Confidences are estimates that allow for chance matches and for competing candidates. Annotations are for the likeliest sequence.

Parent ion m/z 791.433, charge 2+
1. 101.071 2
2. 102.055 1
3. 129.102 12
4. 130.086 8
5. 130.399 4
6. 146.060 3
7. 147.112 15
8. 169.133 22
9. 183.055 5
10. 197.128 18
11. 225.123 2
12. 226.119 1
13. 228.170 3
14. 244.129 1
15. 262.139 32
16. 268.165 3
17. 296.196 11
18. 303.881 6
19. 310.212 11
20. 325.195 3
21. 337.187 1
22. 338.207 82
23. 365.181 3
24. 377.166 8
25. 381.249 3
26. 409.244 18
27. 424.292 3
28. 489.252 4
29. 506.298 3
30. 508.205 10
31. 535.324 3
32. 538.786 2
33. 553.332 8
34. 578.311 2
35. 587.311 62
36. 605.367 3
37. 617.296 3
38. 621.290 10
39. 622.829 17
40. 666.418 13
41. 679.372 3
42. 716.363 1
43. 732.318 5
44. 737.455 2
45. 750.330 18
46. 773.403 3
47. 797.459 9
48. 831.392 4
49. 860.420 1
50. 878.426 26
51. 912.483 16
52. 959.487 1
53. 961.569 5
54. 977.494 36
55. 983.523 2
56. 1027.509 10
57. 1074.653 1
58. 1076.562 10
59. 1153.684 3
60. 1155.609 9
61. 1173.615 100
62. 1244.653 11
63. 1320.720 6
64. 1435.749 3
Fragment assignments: {"147.112": "y1 +K", "262.139": "y2 +D", "377.166": "y3 +D", "508.205": "y4 +M", "621.290": "y5 +I", "750.330": "y6 +E", "878.426": "y7 +K", "977.494": "y8 +V", "489.252": "y8++", "1076.562": "y9 +V", "538.786": "y9++", "1173.615": "y10 +P", "587.311": "y10++", "1244.653": "y11 +A", "622.829": "y11++", "679.372": "y12++ +L", "225.123": "b2 +[-17.0265]-QI", "338.207": "b3 +L", "409.244": "b4 +A", "506.298": "b5 +P", "605.367": "b6 +V", "961.569": "b9 +VKE", "1074.653": "b10 +I", "1320.720": "b12 +MD", "1435.749": "b13 +D", "129.102": "y1-H2O", "130.086": "y1-NH3", "244.129": "y2-H2O", "732.318": "y6-H2O", "860.420": "y7-H2O", "959.487": "y8-H2O", "1155.609": "y10-H2O", "578.311": "y10-H2O++", "197.128": "a2", "310.212": "a3", "381.249": "a4", "228.170": "internal-VK", "268.165": "internal-APV", "296.196": "internal-PVV", "424.292": "internal-PVVK", "553.332": "internal-PVVKE", "666.418": "internal-PVVKEI", "101.071": "imm Q", "102.055": "imm E"}
Candidate: [-17.0265]-QILAPVVKEIMDDK, very strong
Molecular formula: C71H120N16O22S
Theoretical neutral mass: 1580.8484 Da
Cleavages seen: 12 of 13
Protein's organism: Homo sapiens
Residues the ladder does not order: Q1-I2

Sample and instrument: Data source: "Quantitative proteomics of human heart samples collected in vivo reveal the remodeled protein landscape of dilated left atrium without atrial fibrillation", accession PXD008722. Organism of origin: Homo sapiens. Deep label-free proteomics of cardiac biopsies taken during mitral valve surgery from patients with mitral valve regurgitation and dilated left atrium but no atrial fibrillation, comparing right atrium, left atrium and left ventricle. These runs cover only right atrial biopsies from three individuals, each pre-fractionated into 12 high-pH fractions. Sample conditions: material: right atrium biopsy; clinical group: mitral valve regurgitation; fraction: 9. The protease here was trypsin. The instrument was Q Exactive, and the fragmentation method was HCD.